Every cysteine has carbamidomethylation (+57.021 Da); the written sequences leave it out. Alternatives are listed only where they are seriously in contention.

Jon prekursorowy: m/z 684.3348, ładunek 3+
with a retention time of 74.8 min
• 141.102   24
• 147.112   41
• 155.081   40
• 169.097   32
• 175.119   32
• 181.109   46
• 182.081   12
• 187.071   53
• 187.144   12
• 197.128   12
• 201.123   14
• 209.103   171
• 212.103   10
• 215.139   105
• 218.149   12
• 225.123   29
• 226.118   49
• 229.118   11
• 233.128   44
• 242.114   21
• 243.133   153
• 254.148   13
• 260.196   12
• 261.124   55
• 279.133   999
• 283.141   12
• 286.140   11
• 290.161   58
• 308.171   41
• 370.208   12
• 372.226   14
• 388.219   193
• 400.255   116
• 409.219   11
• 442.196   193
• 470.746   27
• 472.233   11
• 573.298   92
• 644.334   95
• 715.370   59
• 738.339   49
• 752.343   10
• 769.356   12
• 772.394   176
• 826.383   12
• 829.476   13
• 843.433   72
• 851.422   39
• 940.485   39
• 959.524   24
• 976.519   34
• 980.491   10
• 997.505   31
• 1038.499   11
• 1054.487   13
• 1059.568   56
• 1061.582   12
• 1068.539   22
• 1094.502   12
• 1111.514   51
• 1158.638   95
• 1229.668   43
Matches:
1) GEVGPAGPNGFAGPAGSAGQPGAK: probable, 90%
Mods: none | Molecular formula: C88H135N27O30 | Theoretical neutral mass: 2049.9868 Da | Precursor error: -2.1 ppm | Explained intensity: 17% | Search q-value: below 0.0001 | Protein match: Collagen alpha-2(I) chain (Col1a2, P02466) | Taxon: Rattus norvegicus | Measured neutral mass: 2049.983 Da
Labelled peaks:
• 141.102   24 = n/a
• 147.112   41 = y1
• 155.081   40 = n/a
• 169.097   32 = n/a
• 175.119   32 = n/a
• 181.109   46 = n/a
• 182.081   12 = n/a
• 187.071   53 = b2
• 187.144   12 = n/a
• 197.128   12 = n/a
• 201.123   14 = y2-17
• 209.103   171 = n/a
• 212.103   10 = n/a
• 215.139   105 = n/a
• 218.149   12 = y2
• 225.123   29 = n/a
• 226.118   49 = n/a
• 229.118   11 = n/a
• 233.128   44 = n/a
• 242.114   21 = n/a
• 243.133   153 = n/a
• 254.148   13 = n/a
• 260.196   12 = n/a
• 261.124   55 = n/a
• 279.133   999 = n/a
• 283.141   12 = n/a
• 286.140   11 = b3
• 290.161   58 = n/a
• 308.171   41 = n/a
• 370.208   12 = n/a
• 372.226   14 = y4
• 388.219   193 = n/a
• 400.255   116 = n/a
• 409.219   11 = n/a
• 442.196   193 = n/a
• 470.746   27 = y11^2+
• 472.233   11 = n/a
• 573.298   92 = n/a
• 644.334   95 = n/a
• 715.370   59 = y8
• 738.339   49 = n/a
• 752.343   10 = n/a
• 769.356   12 = n/a
• 772.394   176 = y9
• 826.383   12 = n/a
• 829.476   13 = n/a
• 843.433   72 = y10
• 851.422   39 = n/a
• 940.485   39 = y11
• 959.524   24 = n/a
• 976.519   34 = n/a
• 980.491   10 = n/a
• 997.505   31 = y12
• 1038.499   11 = n/a
• 1054.487   13 = b12
• 1059.568   56 = n/a
• 1061.582   12 = n/a
• 1068.539   22 = y13
• 1094.502   12 = n/a
• 1111.514   51 = b13
• 1158.638   95 = n/a
• 1229.668   43 = n/a

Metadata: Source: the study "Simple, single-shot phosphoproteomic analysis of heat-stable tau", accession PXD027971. Organisms in this study: Macaca mulatta and Rattus norvegicus. Proteins were proteolysed with trypsin. These spectra were measured on Q Exactive.